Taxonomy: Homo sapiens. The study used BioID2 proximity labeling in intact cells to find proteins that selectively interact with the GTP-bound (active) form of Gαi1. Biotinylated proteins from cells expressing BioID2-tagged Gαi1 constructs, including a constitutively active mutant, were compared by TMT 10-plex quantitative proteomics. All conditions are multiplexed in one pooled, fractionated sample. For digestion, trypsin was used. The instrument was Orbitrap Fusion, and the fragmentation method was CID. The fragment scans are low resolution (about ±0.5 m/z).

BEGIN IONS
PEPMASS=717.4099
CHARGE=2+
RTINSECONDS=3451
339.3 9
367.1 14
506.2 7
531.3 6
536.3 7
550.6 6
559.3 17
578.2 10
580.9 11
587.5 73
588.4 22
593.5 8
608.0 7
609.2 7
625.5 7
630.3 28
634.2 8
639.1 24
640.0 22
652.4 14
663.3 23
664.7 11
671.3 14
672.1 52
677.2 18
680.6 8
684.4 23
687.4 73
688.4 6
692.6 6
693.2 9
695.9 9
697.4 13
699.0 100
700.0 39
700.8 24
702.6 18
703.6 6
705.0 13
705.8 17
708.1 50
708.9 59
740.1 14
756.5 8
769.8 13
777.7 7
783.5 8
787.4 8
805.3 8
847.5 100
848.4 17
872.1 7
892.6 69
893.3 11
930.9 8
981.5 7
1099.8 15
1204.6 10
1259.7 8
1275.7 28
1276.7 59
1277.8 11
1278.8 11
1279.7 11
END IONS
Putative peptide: (tmt)-K(tmt)PVC(cam)GVC(cam)R (prob. 0.90)
PTMs: a TMT 6/10/11-plex tag on the N-terminus, a TMT 6/10/11-plex tag on K1, carbamidomethylation on C4 and carbamidomethylation on C7; Molecular formula: C55[13C]8H110N16[15N]2O15S2; Calculated monoisotopic mass: 1432.8049 Da; Explained intensity: 26%; Organism: Homo sapiens; Residues the ladder does not order: C4-V6
Fragment matches: 550.6 [b6 2+] | 559.3 [a1] | 587.5 [b1] | 588.4 [b1 iso1] | 634.2 [y5-NH3] | 684.4 [b2] | 708.1 [parent-H2O 2+] | 783.5 [b3] | 847.5 [y7] | 848.4 [y7 iso1] | 1099.8 [b6] | 1259.7 [b7]